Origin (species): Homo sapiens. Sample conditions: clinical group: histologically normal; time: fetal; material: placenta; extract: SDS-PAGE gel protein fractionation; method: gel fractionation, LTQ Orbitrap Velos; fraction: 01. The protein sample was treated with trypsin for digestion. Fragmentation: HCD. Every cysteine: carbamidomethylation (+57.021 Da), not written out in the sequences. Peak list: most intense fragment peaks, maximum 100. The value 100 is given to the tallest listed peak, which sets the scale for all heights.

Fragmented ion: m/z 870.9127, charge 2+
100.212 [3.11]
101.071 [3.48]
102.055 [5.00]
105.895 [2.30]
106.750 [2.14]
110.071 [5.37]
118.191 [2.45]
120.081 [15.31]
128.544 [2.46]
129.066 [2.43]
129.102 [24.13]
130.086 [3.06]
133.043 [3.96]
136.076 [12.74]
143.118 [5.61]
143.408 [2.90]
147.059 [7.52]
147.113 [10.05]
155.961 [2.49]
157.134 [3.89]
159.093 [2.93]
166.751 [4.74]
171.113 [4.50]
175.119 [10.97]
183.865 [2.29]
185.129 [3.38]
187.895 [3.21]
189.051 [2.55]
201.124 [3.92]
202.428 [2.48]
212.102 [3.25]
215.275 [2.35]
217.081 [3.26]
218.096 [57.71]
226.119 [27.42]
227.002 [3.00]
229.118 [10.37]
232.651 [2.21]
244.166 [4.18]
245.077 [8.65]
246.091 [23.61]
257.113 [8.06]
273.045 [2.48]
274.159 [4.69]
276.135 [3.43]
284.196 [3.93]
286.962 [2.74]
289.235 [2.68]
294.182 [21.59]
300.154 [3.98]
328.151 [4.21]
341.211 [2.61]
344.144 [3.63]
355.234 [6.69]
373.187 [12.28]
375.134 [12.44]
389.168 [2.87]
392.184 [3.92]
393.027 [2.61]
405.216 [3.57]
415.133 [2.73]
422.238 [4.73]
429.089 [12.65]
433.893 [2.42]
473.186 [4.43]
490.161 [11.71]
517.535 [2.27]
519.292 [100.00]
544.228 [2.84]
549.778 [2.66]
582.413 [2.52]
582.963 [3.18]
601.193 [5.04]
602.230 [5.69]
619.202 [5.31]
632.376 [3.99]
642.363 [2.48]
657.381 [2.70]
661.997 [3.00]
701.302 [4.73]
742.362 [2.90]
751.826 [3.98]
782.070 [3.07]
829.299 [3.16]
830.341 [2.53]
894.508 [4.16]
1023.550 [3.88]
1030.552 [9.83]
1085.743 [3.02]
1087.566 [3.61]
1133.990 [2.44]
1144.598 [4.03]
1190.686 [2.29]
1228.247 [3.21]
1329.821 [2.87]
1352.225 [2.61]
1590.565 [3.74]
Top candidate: [Carbamyl]-MAEDEVEVYIPQFK
Match probability: 99%
Competing matches: none found
Elemental formula: C78H117N17O26S | Monoisotopic mass: 1739.8076 Da | Backbone bonds with an ion: 11 of 13 | Precursor neutral mass: 1739.811 Da | Residues whose order the peaks leave open: M1-A2, V8-Y9
Peak assignments:
mz,ion
101.071,immonium Q
102.055,immonium E
120.081,immonium F
129.102,y1-H2O
130.086,y1-NH3
136.076,immonium Y
147.059,a1
147.113,y1
201.124,internal EV-CO
217.081,internal ED-CO
218.096,a2
226.119,internal PQ
229.118,internal EV
245.077,internal ED
246.091,b2
276.135,internal QF
294.182,y2
344.144,internal DEV
373.187,internal PQF
375.134,b3
392.184,internal EVY
405.216,y3-NH3
422.238,y3
473.186,internal EDEV
490.161,b4
519.292,y4
601.193,b5-H2O
619.202,b5
632.376,y5
829.299,b7-H2O
894.508,y7
1023.550,y8